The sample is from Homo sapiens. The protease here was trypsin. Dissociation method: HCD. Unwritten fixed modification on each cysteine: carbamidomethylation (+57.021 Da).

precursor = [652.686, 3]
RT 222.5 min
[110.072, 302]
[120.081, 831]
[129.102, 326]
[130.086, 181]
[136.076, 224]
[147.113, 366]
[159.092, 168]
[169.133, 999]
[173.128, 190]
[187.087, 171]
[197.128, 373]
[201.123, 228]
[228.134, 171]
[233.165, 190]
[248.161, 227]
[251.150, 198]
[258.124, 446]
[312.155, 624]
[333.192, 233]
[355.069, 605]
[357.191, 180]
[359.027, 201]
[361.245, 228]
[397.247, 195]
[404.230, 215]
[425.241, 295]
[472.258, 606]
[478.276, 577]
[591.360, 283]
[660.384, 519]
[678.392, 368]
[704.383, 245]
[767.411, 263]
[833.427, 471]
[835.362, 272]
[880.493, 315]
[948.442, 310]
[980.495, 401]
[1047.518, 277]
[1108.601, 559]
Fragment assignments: {"120.081": "imm. F", "478.276": "b4", "660.384": "b6-H2O", "833.427": "y7", "980.495": "y8", "678.392": "b6", "147.113": "y1", "129.102": "y1-H2O", "110.072": "imm. H", "591.360": "b5", "704.383": "y6", "361.245": "y3", "248.161": "y2", "251.150": "b2", "130.086": "y1-NH3"}
Best match: HLNIISINAFEDDILTK
Assignment confidence: 99%
Modified residues: none | Precursor neutral mass: 1955.036 Da